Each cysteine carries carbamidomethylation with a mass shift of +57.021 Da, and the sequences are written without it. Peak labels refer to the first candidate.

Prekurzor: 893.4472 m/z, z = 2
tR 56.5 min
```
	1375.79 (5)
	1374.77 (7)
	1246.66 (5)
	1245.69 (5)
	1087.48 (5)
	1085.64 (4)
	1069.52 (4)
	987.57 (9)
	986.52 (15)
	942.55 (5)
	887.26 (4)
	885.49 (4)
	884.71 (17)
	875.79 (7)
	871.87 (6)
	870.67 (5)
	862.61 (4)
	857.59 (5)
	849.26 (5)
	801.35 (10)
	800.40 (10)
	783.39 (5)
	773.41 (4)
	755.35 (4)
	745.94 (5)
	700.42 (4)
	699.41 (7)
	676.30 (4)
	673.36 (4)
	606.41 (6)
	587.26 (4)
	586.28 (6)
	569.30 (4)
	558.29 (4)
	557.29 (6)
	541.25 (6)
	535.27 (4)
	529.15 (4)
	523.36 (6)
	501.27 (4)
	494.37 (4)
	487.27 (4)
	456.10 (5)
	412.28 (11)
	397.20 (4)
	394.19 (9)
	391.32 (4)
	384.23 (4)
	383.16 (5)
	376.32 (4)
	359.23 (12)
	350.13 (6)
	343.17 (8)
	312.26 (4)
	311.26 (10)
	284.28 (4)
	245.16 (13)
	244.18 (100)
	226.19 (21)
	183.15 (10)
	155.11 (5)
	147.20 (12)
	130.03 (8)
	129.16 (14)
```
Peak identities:
- 147.20: y1 +K
- 244.18: y2 +P
- 359.23: y3 +D
- 586.28: y5 +QV
- 699.41: y6 +L
- 1085.64: y9 +VWT
- 1245.69: y10 +C
- 1374.77: y11 +E
- 183.15: b2 +[+27.9949]-GP
- 311.26: b3 +K
- 412.28: b4 +T
- 541.25: b5 +E
- 1087.48: b9
- 129.16: y1-H2O
- 226.19: y2-H2O
- 569.30: y5-NH3
- 394.19: b4-H2O
- 523.36: b5-H2O
- 1069.52: b9-H2O
- 155.11: a2
- 673.36: a6
- 800.40: b7 or y7
- 986.52: y8 or b8
- 884.71: prec-H2O 2+
- 1375.79: y11 M+1
Top candidate: [+27.9949]-GPKTECVWTLQVDPK
Assignment confidence: 65%
Other candidates: GPK[+27.9949]TECVWTLQVDPK (25%)
Neutral mass: 1784.880 Da

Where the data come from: The biological source of the sample is Sus scrofa domesticus. Experimental condition: strain: Duroc; material: seminal plasma extracellular vesicles; method: nano-LC C18, Orbitrap Fusion Lumos, positive mode, data-dependent acquisition. Cleavage enzyme: trypsin. Tandem mass spectra were obtained by HCD. Fragment tolerance: 0.5 m/z.